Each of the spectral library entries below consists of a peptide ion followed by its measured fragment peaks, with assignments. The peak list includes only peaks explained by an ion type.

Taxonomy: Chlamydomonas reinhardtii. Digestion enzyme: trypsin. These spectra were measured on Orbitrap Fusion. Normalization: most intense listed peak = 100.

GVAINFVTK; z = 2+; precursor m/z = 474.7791
* 120.081|10 imm(F)
* 129.102|100 a2
* 147.113|6 y1
* 157.097|21 b2
* 200.139|6 a3
* 228.134|21 b3
* 248.160|12 y2
* 299.171|24 int(AIN)
* 361.186|6 int(NFV)
* 398.239|13 int(VAIN)
* 437.251|6 b5-H2O
* 446.240|13 int(AINF)
* 494.297|5 y4
* 608.340|39 y5
* 721.422|20 y6
* 792.461|67 y7
Estimated confidence: high